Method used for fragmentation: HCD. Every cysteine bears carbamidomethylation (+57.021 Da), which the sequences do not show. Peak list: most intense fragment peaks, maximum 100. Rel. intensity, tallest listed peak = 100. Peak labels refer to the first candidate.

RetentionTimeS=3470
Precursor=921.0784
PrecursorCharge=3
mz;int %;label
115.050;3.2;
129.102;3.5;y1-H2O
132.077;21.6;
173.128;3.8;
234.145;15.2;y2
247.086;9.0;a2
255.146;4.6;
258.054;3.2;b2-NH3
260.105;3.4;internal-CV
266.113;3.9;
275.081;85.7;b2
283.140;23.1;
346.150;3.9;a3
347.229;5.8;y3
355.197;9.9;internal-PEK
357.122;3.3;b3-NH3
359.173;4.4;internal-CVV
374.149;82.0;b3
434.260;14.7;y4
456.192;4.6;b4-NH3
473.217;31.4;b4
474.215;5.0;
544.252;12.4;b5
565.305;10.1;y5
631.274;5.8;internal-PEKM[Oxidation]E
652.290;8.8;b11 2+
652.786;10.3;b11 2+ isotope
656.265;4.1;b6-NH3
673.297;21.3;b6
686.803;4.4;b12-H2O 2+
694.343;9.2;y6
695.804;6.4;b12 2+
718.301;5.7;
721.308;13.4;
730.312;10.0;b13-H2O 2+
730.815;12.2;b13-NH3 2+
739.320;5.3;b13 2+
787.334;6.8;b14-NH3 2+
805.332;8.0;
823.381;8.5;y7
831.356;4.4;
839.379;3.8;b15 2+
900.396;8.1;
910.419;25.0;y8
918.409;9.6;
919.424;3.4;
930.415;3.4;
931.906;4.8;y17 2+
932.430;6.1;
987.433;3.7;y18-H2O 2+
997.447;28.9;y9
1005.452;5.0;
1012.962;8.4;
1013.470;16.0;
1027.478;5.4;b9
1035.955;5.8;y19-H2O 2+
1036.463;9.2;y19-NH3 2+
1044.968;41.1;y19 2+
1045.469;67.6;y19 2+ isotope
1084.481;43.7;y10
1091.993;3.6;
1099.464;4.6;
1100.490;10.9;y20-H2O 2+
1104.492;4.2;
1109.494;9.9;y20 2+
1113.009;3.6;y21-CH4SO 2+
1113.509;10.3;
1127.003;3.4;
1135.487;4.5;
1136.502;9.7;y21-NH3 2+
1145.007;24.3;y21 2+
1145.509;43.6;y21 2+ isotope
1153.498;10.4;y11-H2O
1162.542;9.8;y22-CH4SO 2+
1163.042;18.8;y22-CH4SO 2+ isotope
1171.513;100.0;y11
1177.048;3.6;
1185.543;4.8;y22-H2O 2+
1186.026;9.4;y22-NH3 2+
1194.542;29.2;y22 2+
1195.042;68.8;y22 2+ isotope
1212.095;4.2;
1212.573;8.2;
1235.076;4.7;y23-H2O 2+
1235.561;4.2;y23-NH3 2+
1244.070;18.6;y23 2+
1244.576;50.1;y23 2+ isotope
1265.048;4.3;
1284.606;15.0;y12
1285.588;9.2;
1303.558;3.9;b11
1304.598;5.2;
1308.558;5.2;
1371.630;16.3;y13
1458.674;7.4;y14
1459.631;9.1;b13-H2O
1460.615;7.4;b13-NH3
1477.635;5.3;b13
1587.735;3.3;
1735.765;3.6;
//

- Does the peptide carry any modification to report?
  Yes, list oxidation on M10.

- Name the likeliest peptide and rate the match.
  NCVVAEPEKM[Oxidation]ESSISSSSEEMSLSK [0.99]

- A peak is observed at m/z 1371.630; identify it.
  m/z 1371.630 is labelled y13, which refers to the last 13 residues (SISSSSEEMSLSK), charge 1+.

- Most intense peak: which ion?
  Ion y11 is the peak at m/z 1171.513: the last 11 residues (SSSSEEMSLSK), charge 1+.

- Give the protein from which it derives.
  Alpha-S1-casein (CSN1S1, P47710), residues 74 to 98.